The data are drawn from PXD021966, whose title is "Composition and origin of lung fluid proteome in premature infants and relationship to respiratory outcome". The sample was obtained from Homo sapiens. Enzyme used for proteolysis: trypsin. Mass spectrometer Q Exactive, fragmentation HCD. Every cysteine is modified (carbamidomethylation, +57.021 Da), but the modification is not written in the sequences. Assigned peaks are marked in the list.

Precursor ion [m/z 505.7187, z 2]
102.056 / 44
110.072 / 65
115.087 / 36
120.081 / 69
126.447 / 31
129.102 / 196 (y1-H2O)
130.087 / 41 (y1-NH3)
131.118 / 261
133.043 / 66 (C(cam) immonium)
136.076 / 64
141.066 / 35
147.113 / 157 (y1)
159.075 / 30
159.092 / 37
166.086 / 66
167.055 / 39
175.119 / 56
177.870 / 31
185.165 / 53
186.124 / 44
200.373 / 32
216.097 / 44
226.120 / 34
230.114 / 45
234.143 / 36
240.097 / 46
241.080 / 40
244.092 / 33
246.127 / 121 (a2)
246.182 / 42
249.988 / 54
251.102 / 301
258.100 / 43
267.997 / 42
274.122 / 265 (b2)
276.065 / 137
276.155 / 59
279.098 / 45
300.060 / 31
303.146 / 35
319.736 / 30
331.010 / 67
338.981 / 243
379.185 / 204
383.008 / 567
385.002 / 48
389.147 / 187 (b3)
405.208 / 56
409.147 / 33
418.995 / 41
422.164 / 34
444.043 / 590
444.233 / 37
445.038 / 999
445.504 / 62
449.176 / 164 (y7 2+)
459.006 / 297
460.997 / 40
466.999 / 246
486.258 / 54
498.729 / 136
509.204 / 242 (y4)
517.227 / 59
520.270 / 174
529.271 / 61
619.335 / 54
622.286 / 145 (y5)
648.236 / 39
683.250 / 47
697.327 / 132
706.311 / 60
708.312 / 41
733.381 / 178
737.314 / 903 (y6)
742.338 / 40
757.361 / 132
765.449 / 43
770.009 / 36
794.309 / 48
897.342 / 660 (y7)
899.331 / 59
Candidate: ICDISCDK
Estimated confidence: 99%
Competing matches: -
Modifications: only the fixed ones
Molecular formula: C39H67N11O16S2
Precursor error: +2.0 ppm
Explained intensity: 31%
Bond coverage: 5 of 7
Protein: Alpha-lactalbumin (LALBA, P00709)
Residues: 91-98
Species: Homo sapiens
Observed mass: 1009.423 Da
Peptide ends: one end was not made by the enzyme
Order taken from the database: S5-D7